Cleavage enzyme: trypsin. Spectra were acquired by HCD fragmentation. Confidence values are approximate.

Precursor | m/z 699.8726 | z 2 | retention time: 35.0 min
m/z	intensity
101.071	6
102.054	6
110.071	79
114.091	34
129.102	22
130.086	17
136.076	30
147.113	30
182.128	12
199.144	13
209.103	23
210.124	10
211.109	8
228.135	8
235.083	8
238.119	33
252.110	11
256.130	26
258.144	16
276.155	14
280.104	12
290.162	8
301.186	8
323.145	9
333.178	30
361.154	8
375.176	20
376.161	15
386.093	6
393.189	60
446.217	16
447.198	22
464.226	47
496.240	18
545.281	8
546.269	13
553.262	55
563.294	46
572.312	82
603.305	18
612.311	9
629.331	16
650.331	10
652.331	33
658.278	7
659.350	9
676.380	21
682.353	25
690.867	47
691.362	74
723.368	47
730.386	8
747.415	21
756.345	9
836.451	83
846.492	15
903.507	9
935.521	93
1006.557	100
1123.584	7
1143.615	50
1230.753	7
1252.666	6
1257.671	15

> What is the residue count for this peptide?
13 residues.

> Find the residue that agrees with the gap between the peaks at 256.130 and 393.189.
Gap: 137.059 | Match: histidine (H) | Residue mass: 137.059

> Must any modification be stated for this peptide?
Yes - acetylation on the N-terminus.

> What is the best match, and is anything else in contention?
[+42.0106]-VNHAVLAVGYGEK (99%)

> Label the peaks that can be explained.
102.054 (immonium E) | 110.071 (immonium H) | 114.091 (a1) | 129.102 (y1-H2O) | 130.086 (y1-NH3) | 136.076 (immonium Y) | 147.113 (y1) | 209.103 (internal HA) | 228.135 (a2) | 238.119 (b2-H2O) | 252.110 (internal NH) | 256.130 (b2) | 258.144 (y2-H2O) | 276.155 (y2) | 323.145 (internal NHA) | 333.178 (y3) | 375.176 (b3-H2O) | 376.161 (b3-NH3) | 393.189 (b3) | 446.217 (b4-H2O) | 447.198 (b4-NH3) | 464.226 (b4) | 496.240 (y4) | 545.281 (b5-H2O) | 546.269 (b5-NH3) | 553.262 (y5) | 563.294 (b5) | 572.312 (y11^2) | 629.331 (y12^2) | 652.331 (y6) | 659.350 (b6-NH3) | 676.380 (b6) | 690.867 (precursor-H2O^2) | 691.362 (precursor-NH3^2) | 723.368 (y7) | 730.386 (b7-NH3) | 747.415 (b7) | 836.451 (y8) | 903.507 (b9) | 935.521 (y9) | 1006.557 (y10) | 1123.584 (b11) | 1143.615 (y11) | 1257.671 (y12)

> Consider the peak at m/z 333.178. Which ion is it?
The ion y3 gives the peak at m/z 333.178; it corresponds to the last 3 residues (GEK), charge 1+.

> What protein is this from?
Pro-cathepsin H (CTSH, P09668), residues 279 to 291.

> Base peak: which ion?
The ion observed at m/z 1006.557 is y10. It represents the last 10 residues (AVLAVGYGEK), charge 1+.